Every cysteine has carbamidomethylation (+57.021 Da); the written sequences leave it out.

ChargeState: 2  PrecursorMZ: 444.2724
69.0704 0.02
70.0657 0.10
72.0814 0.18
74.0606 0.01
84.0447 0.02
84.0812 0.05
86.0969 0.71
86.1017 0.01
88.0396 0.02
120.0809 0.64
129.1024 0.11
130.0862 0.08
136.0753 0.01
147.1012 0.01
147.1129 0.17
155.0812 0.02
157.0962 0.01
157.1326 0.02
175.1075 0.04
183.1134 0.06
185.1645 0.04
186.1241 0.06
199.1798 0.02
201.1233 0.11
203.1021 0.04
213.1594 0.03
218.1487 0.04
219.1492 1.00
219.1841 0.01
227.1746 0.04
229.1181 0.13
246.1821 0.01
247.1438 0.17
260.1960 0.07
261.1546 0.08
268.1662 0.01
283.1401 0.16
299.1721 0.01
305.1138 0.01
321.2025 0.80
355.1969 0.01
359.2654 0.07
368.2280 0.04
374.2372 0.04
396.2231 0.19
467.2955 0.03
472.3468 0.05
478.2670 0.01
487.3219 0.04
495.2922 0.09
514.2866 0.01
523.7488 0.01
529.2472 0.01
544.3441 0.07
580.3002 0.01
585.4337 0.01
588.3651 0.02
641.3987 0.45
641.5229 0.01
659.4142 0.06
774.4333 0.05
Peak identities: 147.1129 (y1 +K) | 246.1821 (y2 +V) | 359.2654 (y3 +L) | 487.3219 (y4 +Q) | 544.3441 (y5 +G) | 641.3987 (y6 +P) | 321.2025 (y6 2+) | 247.1438 (b2 +FV) | 129.1024 (y1-H2O) | 130.0862 (y1-NH3) | 219.1492 (a2) | 155.0812 (PG internal) | 185.1645 (LV-CO internal) | 213.1594 (LV internal) | 283.1401 (PGQ internal) | 299.1721 (GQL internal) | 396.2231 (PGQL internal) | 495.2922 (PGQLV internal) | 70.0657 (Imm-P) | 72.0814 (Imm-V) | 84.0447 (Imm-Q-NH3) | 84.0812 (Imm-K-NH3) | 86.0969 (Imm-L/I) | 120.0809 (Imm-F)
Interpretation: FVPGQLVK
ID confidence: 99%
Monoisotopic mass: 886.5276 Da
Precursor error: +2.9 ppm
Share of listed intensity explained: 81%
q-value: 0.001
Protein match: Uncharacterized protein (PSYICH_LOCUS10994, A0A9P0D3R4)
Location: 344-351
Measured neutral mass: 886.530 Da
Residues the ladder does not order: F1-V2

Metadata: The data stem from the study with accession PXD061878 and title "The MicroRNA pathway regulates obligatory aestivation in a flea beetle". The sample was taken from Psylliodes chrysocephalus. Sample conditions: material: whole body, adult females (pool of 4). Digestion: trypsin. The instrument was Q Exactive, and the fragmentation method was HCD.